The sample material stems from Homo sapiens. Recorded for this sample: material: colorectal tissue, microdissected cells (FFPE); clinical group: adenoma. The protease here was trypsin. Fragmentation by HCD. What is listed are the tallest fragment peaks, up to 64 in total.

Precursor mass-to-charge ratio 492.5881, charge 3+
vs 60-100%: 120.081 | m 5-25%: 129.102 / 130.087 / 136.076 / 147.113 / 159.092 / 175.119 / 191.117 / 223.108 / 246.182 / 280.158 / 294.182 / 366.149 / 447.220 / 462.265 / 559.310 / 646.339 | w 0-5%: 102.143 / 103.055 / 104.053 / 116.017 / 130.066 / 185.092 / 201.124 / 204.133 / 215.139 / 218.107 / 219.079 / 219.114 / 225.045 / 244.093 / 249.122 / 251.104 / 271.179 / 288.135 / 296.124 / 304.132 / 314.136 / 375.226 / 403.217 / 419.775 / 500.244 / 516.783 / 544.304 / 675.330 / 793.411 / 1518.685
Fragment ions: 147.113: y1, 246.182: y2, 375.226: y3, 559.310: y5, 280.158: y5^2, 646.339: y6, 793.411: y7, 219.114: b2, 129.102: y1-H2O, 130.087: y1-NH3, 288.135: b3-H2O, 191.117: a2, 185.092: SP internal, 215.139: LT internal, 223.108: SY-CO internal, 249.122: TF internal, 251.104: SY internal, 296.124: PSE-H2O internal, 314.136: PSE internal, 120.081: imm(F), 136.076: imm(Y)
Proposed peptide: FASYLTFSPSEVK
Probability correct: 99%
Mods: none
Molecular formula: C70H102N14O21
Theoretical neutral mass: 1474.7344 Da
Error: +5.5 ppm
Intensity explained: 67%
Backbone bonds with an ion: 7 of 12
Protein match: Delta-1-pyrroline-5-carboxylate synthase (ALDH18A1, P54886)
Protein's organism: Homo sapiens
Measured neutral mass: 1474.742 Da
Residues whose order the peaks leave open: F1-A2, S3-T6, P9-S10